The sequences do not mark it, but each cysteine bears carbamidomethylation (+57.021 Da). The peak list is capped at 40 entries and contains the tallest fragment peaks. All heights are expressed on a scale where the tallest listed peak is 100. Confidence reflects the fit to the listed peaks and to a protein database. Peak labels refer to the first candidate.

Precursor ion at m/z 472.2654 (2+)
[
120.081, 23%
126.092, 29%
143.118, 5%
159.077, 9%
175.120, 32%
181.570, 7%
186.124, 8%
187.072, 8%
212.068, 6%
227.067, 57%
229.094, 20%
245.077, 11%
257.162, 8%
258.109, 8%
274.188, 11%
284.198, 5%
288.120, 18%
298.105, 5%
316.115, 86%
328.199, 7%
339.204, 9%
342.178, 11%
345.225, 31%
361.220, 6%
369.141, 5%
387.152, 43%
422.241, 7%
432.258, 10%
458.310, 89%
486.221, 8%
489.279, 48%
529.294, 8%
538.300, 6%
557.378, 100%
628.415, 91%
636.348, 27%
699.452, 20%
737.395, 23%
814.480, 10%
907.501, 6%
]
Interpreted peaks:
175.12  y1 +R
274.19  y2 +V
345.23  y3 +A
458.31  y4 +I
557.38  y5 +V
628.42  y6 +A
699.45  y7 +A
814.48  y8 +D
245.08  b2 +(ac)-SD
316.12  b3 +A
387.15  b4 +A
486.22  b5 +V
257.16  y2-NH3
328.20  y3-NH3
227.07  b2-H2O
298.11  b3-H2O
369.14  b4-H2O
288.12  a3
159.08  DA-CO internal
187.07  DA internal
258.11  DAA internal
284.20  AVI internal
First choice: (ac)-SDAAVIAVR
Match probability: 0.90
Alternatives: none found
Elemental formula: C40H70N12O14
Calculated monoisotopic mass: 942.5134 Da
Error: +3.0 ppm
Cleavages seen: 8 of 8
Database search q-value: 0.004
Protein: Ribosome-associated complex subunit SSZ1 (SSZ1, P38788)
Species: Saccharomyces cerevisiae
Measured neutral mass: 942.516 Da
Residues the ladder does not order: none

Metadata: Sample source (organism): Saccharomyces cerevisiae. Experimental condition: material: cells; medium: medium lacking leucine and uracil. Cleavage enzyme: trypsin. Instrument used: Orbitrap Eclipse. Fragmentation used: HCD.